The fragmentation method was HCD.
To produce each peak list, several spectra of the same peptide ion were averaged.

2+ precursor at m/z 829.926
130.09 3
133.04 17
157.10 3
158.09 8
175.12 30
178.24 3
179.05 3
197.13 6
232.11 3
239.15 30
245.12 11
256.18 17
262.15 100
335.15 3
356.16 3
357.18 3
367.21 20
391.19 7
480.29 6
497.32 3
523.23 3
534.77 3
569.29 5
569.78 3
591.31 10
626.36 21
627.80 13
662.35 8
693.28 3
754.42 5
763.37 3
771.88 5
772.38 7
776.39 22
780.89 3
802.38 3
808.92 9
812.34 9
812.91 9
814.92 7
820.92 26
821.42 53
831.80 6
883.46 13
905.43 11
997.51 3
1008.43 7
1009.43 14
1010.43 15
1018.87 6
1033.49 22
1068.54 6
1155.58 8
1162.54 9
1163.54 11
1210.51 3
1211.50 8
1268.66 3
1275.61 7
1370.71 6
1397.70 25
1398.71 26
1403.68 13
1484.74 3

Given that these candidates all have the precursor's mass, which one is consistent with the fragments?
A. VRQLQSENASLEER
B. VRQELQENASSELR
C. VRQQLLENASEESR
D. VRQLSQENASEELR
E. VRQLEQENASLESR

Candidate E.

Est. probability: 99%
Peak assignments: y_2 (262.15) | precursor-NH3^2 (821.42) | b_2-NH3 (239.15) | y_1 (175.12) | b_12+i (1398.71) | precursor-H2O^2 (820.92) | b_12 (1397.70) | y_7 (776.39) | y_9 (1033.49) | b_5 (626.36) | b_3-NH3 (367.21) | b_2 (256.18) | b_7 (883.46) | y_12 (1403.68) | y_10+i (1163.54) | y_8 (905.43) | y_2-NH3 (245.12) | y_5 (591.31) | y_10 (1162.54) | y_6 (662.35) | b_10 (1155.58) | y_1-NH3 (158.09) | y_13-NH3^2+i (772.38) | y_3 (391.19) | y_11 (1275.61) | b_4-NH3 (480.29) | b_9 (1068.54) | y_13-NH3^2 (771.88) | b_6 (754.42) | b_10-H2O^2 (569.29) | b_13 (1484.74) | b_9^2 (534.77) | b_11 (1268.66) | b_10-NH3^2 (569.78) | b_8 (997.51) | b_4 (497.32)